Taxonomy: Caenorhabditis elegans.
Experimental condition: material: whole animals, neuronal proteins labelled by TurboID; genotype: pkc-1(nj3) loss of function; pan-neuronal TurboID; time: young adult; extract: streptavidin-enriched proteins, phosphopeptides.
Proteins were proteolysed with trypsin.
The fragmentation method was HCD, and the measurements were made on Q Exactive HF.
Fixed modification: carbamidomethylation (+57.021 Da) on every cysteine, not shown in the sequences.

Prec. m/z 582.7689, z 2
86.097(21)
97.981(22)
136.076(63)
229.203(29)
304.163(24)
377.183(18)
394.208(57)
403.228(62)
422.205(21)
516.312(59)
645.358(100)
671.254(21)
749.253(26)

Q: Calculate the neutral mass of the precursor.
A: A neutral mass of 1163.523 Da follows from (m/z − 1.00728) × 2.

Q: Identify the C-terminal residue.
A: Arginine, written R.

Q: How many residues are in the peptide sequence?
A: The peptide is 9 residues long.

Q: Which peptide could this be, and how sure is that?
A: [Gln->pyro-Glu]-QQS[Phospho]IEIVER (confidence 99%)

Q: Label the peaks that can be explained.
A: 86.097 L/I immonium, 304.163 y2, 403.228 y3, 422.205 b4-H3PO4, 516.312 y4, 645.358 y5

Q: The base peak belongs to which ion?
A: The peak at m/z 645.358 belongs to y5, i.e. the last 5 residues (EIVER), charge 1+.

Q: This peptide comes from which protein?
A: MATH domain-containing protein (pqn-87, G2HK03), residues 1033 to 1041.